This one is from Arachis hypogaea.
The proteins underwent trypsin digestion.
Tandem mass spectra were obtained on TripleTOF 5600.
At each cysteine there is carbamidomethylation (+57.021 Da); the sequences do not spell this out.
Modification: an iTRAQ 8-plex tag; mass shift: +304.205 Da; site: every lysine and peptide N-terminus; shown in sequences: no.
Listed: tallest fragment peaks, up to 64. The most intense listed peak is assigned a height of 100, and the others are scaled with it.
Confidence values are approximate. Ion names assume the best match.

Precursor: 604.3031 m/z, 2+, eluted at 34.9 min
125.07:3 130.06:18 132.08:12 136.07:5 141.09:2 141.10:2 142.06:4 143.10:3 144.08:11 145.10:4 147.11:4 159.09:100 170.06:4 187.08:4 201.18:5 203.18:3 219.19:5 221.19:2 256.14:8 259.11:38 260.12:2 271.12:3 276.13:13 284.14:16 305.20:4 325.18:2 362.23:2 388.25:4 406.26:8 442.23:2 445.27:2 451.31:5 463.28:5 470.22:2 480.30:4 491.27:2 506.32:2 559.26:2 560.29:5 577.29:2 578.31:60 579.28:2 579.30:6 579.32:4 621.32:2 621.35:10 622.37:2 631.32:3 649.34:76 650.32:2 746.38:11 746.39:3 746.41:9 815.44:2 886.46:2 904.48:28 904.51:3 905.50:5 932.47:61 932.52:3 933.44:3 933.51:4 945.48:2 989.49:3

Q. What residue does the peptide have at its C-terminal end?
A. Alanine, written A.

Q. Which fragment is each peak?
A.
imm(W)	159.09
internal-PW-CO	256.14
y2	276.13
internal-PW	284.14
b1	406.26
b2-H2O	445.27
b2	463.28
y4	559.26
b3-H2O	560.29
b3	578.31
a4	621.35
b4-H2O	631.32
b4	649.34
b5	746.39
a6	904.48
b6	932.47

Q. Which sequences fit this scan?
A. TGDAPWWA (confidence 99%)

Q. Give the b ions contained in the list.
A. b1, b2, b3, b4, b5 and b6.

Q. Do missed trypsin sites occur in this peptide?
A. No.

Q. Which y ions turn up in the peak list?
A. y2 and y4.

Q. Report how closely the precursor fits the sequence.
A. The calculated m/z equals 604.3061; accordingly, the error equals -4.9 ppm.